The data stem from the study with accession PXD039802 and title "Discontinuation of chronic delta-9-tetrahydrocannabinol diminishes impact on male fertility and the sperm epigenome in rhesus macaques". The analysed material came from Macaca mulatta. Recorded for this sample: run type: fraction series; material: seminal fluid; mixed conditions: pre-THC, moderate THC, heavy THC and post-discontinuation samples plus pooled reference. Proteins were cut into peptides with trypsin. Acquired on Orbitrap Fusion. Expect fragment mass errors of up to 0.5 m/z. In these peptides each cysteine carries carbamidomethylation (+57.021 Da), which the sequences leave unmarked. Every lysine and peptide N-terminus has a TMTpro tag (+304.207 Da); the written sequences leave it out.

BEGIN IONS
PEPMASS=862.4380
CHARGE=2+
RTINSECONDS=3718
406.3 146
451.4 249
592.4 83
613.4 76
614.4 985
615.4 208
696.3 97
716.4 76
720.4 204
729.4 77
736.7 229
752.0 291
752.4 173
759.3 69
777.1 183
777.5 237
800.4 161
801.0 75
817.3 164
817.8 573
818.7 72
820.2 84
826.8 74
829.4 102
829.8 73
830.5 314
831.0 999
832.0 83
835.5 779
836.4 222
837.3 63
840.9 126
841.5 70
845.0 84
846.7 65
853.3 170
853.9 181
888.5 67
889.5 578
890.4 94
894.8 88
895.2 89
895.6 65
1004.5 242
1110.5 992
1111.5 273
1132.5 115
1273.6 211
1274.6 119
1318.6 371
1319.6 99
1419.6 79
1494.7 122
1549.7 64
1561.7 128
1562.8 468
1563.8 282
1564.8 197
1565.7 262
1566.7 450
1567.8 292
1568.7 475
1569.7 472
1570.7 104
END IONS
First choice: TWQDCDYK
Confidence in the match: 99%
Modified residues: only the fixed ones | Elemental formula: C64[13C]14H116N14[15N]4O23S | Monoisotopic mass: 1722.8533 Da | Mass error: +4.8 ppm
Explained peaks: 406.3: b1, 451.4: y1, 592.4: b2, 614.4: y2, 615.4: y2 iso1, 720.4: b3, 729.4: y3, 835.5: b4, 836.4: b4 iso1, 853.3: prec-H2O(2+), 889.5: y4, 890.4: y4 iso1, 1004.5: y5, 1110.5: b6, 1111.5: b6 iso1, 1132.5: y6, 1273.6: b7, 1274.6: b7 iso1, 1318.6: y7, 1319.6: y7 iso1